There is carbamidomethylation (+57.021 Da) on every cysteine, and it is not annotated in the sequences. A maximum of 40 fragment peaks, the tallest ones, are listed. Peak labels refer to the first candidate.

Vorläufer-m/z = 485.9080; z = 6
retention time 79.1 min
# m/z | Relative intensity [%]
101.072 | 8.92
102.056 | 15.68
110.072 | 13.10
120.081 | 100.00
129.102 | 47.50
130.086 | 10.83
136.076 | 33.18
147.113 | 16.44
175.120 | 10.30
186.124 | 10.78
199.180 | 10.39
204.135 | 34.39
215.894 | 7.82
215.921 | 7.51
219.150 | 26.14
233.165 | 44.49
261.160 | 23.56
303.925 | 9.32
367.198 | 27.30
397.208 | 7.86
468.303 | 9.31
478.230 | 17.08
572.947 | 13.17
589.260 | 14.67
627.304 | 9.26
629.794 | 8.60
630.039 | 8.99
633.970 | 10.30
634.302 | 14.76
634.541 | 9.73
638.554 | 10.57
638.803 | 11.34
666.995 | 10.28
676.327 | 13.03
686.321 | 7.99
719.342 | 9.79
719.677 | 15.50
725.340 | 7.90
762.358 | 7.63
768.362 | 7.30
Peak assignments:
Q immonium: 101.07
E immonium: 102.06
H immonium: 110.07
F immonium: 120.08
y1-H2O: 129.10
y1-NH3: 130.09
Y immonium: 136.08
y1: 147.11
y2-H2O: 186.12
y2: 204.14
a2: 233.17
b2: 261.16
y3: 367.20
y4-NH3: 478.23
b13-H2O++: 719.34
Top hit: IFVGGIKEDTEEHHLRDYFEQYGK
Estimated probability: 0.60

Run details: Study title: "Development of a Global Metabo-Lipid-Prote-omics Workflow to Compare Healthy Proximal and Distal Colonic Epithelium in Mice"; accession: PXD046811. The material is from Mus musculus. Conditions of this sample: genotype: wild type; health: healthy. Peptides were generated by digestion with trypsin. MS/MS on Q Exactive HF-X, fragmentation by HCD.